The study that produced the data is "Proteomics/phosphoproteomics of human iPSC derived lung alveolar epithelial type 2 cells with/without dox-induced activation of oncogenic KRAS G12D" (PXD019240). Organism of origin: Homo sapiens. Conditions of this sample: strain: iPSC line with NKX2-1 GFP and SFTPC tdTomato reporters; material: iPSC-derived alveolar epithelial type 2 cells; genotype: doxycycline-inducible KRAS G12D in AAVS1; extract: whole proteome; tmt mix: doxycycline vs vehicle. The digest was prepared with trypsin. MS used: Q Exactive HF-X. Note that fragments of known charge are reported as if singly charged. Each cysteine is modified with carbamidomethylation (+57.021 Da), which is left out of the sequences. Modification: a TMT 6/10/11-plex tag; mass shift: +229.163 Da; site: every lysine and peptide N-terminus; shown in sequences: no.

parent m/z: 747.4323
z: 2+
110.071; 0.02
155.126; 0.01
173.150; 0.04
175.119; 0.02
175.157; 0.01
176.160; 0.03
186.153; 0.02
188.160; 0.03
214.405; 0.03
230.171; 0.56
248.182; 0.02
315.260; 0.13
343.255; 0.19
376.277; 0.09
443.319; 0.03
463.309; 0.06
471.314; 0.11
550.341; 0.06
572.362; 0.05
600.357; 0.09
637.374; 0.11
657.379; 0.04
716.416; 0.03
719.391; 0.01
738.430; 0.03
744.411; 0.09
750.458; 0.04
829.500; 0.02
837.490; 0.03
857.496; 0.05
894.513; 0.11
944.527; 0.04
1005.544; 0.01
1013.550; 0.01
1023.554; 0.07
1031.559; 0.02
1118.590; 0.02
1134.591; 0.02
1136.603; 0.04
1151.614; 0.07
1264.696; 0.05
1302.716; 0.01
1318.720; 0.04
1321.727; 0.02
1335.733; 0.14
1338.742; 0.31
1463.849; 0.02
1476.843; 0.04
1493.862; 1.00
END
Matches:
#1 LQEGSLSSSK | 99%
Modified residues: only the fixed ones
Calculated mass: 1492.8503 Da
Mass error: -0.1 ppm
Bonds covered: 9 of 9
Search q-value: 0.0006
From protein: Nuclear receptor corepressor 2 (NCOR2, Q9Y618)
Taxon: Homo sapiens
Residues whose order the peaks leave open: none
Peak assignments:
376.277	y(1) +K
463.309	y(2) +S
550.341	y(3) +S
637.374	y(4) +S
750.458	y(5) +L
837.490	y(6) +S
894.513	y(7) +G
1023.554	y(8) +E
1151.614	y(9) +Q
343.255	b(1) +L
471.314	b(2) +Q
600.357	b(3) +E
657.379	b(4) +G
744.411	b(5) +S
857.496	b(6) +L
944.527	b(7) +S
1031.559	b(8) +S
1118.590	b(9) +S
1005.544	y(8)-H2O
1134.591	y(9)-NH3
1013.550	b(8)-H2O
315.260	a(1)
443.319	a(2)
572.362	a(3)
716.416	a(5)
829.500	a(6)
738.430	p-H2O(2+)
1493.862	p
230.171	intact tag